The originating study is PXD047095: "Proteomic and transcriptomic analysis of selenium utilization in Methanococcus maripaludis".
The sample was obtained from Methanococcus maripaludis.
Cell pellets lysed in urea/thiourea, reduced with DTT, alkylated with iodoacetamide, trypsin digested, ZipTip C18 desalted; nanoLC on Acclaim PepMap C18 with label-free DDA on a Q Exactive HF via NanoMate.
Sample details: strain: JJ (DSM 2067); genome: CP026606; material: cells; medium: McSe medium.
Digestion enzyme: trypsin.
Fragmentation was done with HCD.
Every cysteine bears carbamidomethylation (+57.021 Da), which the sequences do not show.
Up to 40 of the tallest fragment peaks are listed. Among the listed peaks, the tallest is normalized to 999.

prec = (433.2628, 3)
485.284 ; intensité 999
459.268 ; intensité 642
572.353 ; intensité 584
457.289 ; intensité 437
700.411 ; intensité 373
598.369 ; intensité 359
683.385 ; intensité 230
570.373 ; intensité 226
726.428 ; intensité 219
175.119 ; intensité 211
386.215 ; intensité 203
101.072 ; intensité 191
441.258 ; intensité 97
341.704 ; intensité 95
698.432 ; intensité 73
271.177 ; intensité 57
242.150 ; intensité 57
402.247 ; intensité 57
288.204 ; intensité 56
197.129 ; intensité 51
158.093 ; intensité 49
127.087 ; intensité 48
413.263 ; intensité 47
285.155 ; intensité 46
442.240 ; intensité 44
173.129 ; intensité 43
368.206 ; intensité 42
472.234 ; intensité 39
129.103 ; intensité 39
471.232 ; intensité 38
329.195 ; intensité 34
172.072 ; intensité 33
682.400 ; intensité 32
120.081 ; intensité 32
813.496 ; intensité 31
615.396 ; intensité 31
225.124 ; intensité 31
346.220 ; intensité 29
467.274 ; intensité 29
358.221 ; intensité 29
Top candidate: RGATVIQLGNLR - near certain, 99%
Modifications: none
Monoisotopic mass: 1296.7626 Da
Bond coverage: 8 of 11
Precursor neutral mass: 1296.767 Da
Order not fixed by the main ion series: R1-T4
Fragment annotation: {"485.284": "b5", "459.268": "y4", "572.353": "y5", "457.289": "a5", "700.411": "y6", "598.369": "b6", "683.385": "y6-NH3", "570.373": "a6", "726.428": "b7", "175.119": "y1", "386.215": "b4", "101.072": "Imm-Q", "441.258": "y4-H2O", "698.432": "a7", "271.177": "y2-NH3", "242.150": "int(IQ)", "402.247": "y3", "288.204": "y2", "158.093": "y1-NH3", "285.155": "int(LGN)", "442.240": "y4-NH3", "368.206": "b4-H2O", "172.072": "int(GN)", "813.496": "y7", "467.274": "b5-H2O", "358.221": "a4"}